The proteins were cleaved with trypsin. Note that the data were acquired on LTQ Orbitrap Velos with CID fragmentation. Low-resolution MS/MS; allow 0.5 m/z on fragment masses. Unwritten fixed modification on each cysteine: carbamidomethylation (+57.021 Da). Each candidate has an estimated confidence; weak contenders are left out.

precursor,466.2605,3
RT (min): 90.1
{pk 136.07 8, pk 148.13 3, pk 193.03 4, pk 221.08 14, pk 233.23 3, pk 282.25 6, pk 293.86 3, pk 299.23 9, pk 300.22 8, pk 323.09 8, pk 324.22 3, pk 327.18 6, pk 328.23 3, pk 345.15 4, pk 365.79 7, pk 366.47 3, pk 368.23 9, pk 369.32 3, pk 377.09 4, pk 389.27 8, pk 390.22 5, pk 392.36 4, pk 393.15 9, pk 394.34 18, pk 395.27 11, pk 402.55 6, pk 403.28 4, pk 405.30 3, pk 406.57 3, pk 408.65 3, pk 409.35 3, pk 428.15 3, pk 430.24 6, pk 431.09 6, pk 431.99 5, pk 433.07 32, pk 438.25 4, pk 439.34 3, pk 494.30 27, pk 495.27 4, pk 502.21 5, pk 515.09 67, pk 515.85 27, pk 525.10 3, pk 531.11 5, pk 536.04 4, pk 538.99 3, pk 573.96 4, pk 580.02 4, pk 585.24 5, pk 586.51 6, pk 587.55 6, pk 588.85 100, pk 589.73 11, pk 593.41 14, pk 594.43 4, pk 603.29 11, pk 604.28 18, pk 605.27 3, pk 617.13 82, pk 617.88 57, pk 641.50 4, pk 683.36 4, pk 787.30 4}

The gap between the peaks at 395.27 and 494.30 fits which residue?
Delta = 99.03; match: valine (V) (residue mass 99.07).

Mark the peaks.
282.25  y2+
395.27  y3+
494.30  y4+
593.41  y5+
365.79  y6++
394.34  y7++
515.09  y9++
588.85  y10++
393.15  y10+++
617.13  y11++
221.08  b2+
368.23  b3+
136.07  imm(Y)
369.32  b3+ isotope
495.27  y4+ isotope
594.43  y5+ isotope

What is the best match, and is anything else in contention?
{"YGFIEGHVVIPR(+10.01)": 0.99}

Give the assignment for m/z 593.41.
You are looking at y5+ at m/z 593.41, which corresponds to the last 5 residues (VVIPR), charge 1+.

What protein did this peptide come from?
CD44 antigen (CD44, P16070), residues 79 to 90.

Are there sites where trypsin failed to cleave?
None.